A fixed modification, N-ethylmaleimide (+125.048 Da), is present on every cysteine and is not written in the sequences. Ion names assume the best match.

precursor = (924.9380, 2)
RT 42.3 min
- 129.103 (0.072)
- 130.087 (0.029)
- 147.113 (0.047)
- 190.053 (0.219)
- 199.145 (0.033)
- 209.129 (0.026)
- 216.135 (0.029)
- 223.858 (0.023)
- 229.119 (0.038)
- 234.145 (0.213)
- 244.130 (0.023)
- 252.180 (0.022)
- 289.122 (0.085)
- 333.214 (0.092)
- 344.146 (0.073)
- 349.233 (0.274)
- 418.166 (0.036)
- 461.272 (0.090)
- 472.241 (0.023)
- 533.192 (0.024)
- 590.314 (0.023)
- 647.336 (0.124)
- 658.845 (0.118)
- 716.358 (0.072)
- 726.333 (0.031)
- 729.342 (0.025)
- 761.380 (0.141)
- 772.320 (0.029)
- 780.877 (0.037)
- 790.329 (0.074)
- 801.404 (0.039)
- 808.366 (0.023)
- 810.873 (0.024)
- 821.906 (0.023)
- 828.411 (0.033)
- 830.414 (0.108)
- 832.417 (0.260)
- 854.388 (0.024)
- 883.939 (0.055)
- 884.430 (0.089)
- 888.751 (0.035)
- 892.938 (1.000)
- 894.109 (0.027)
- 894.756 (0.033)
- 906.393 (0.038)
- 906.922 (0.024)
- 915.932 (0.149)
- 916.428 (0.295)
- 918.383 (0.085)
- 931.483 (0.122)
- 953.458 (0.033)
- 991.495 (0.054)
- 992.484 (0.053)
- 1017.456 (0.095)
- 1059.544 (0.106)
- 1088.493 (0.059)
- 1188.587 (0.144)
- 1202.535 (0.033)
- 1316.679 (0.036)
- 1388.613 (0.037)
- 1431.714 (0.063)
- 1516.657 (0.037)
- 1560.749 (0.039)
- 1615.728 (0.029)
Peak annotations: 147.113 (y(1)); 234.145 (y(2)); 333.214 (y(3)); 461.272 (y(4)); 590.314 (y(5)); 647.336 (y(6)); 761.380 (y(7)); 832.417 (y(8)); 931.483 (y(9)); 1059.544 (y(10)); 1188.587 (y(11)); 1316.679 (y(12)); 658.845 (y(12) 2+); 1431.714 (y(13)); 716.358 (y(13) 2+); 1560.749 (y(14)); 780.877 (y(14) 2+); 830.414 (y(15) 2+); 190.053 (b(1)); 289.122 (b(2)); 418.166 (b(3)); 533.192 (b(4)); 790.329 (b(6)); 918.383 (b(7)); 1017.456 (b(8)); 1088.493 (b(9)); 1202.535 (b(10)); 1388.613 (b(12)); 1516.657 (b(13)); 1615.728 (b(14)); 808.366 (b(14) 2+); 129.103 (y(1)-H2O); 130.087 (y(1)-NH3); 216.135 (y(2)-H2O); 821.906 (y(15)-NH3 2+); 726.333 (b(6)-CH4SO); 772.320 (b(6)-H2O); 854.388 (b(7)-CH4SO); 953.458 (b(8)-CH4SO); 892.938 (precursor-CH4SO 2+); 915.932 (precursor-H2O 2+); 916.428 (precursor-NH3 2+); 229.119 (int VE); 244.130 (int DK); 344.146 (int VED); 472.241 (int VEDK)
Putative peptide: [+42.0106]-M[+15.9949]VEDKEQVANGEQVSK
Conf.: confident
Not ruled out: nothing close
Mods: acetylation on the N-terminus and oxidation on M1; Chemical formula: C75H125N21O31S; Calculated mass: 1847.8571 Da; Intensity explained: 83%; Organism: Drosophila melanogaster

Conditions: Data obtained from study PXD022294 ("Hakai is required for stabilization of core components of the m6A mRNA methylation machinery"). Biological source: Drosophila melanogaster. Sample conditions: strain: S2R+; material: cells; silac mix: Hakai knockdown (heavy) vs lacZ control knockdown (light), forward. The digest was prepared with trypsin. Peptides were fragmented with HCD and the spectra were recorded on Q Exactive Plus.